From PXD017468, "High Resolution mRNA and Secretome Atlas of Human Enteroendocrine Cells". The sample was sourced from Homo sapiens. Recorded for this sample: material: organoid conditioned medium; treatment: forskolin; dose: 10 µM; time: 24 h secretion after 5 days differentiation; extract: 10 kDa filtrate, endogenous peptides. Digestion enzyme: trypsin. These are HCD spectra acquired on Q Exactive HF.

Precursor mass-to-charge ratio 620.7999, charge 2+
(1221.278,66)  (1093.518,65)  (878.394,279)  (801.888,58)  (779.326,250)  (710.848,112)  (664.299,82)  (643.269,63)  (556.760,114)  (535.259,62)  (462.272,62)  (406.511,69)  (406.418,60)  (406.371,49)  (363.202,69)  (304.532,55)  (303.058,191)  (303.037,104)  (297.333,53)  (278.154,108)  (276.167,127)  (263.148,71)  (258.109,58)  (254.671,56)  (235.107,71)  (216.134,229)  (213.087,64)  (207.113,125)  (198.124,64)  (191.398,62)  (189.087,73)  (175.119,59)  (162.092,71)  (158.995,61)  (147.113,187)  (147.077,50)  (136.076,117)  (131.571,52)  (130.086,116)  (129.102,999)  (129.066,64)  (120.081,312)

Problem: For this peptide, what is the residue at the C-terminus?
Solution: That is lysine (K).

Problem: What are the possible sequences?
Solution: FSKVDEEQMK (secure, 99%)

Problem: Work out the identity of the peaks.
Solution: {"120.08": "imm. F", "129.10": "y1-H2O", "130.09": "y1-NH3", "147.11": "y1", "207.11": "a2", "235.11": "b2", "278.15": "y2", "363.20": "b3", "462.27": "b4", "535.26": "y4", "664.30": "y5", "779.33": "y6", "878.39": "y7", "1093.52": "y9"}

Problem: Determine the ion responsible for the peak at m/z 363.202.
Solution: m/z 363.202 = b3; the first 3 residues (FSK), charge 1+.

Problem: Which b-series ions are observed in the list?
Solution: b2, b3 and b4.

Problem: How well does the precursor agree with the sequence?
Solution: From the calculated m/z, 620.7975, an error of +3.8 ppm follows.